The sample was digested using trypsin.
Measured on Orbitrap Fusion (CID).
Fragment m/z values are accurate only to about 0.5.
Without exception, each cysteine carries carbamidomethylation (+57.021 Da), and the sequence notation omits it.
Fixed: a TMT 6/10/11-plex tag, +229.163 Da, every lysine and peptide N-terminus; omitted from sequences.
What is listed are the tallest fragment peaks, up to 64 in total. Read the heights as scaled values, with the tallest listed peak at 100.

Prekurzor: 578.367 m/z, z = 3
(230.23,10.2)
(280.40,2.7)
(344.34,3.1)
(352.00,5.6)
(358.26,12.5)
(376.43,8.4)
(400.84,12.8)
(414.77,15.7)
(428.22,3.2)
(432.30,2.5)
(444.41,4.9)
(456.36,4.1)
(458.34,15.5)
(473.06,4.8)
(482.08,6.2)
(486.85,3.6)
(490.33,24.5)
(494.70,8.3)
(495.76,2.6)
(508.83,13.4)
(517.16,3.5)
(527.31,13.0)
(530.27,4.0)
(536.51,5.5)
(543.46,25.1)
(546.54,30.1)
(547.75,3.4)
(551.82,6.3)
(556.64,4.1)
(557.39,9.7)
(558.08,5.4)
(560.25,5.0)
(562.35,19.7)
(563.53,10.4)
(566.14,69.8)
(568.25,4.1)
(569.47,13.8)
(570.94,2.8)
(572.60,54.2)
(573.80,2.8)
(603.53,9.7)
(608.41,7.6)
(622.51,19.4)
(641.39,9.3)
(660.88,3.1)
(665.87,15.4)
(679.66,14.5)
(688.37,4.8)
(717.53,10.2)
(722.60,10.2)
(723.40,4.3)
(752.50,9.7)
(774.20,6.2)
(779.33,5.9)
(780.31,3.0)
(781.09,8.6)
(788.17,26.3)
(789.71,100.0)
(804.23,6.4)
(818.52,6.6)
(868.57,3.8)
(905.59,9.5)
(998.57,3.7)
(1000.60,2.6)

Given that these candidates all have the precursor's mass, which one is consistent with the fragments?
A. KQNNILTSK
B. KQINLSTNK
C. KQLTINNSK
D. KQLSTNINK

Answer: D

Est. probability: 99%
Assignments: y1-H2O or b2²⁺ (358.26), y1 (376.43), y5-H2O²⁺ (400.84), b3²⁺ (414.77), b4²⁺ (458.34), y2 (490.33), b5²⁺ (508.83), b6²⁺ (566.14), precursor-H2O³⁺ (572.60), y3 (603.53), b7²⁺ (622.51), b8²⁺ (679.66), y4 (717.53), y5 (818.52), y6 (905.59)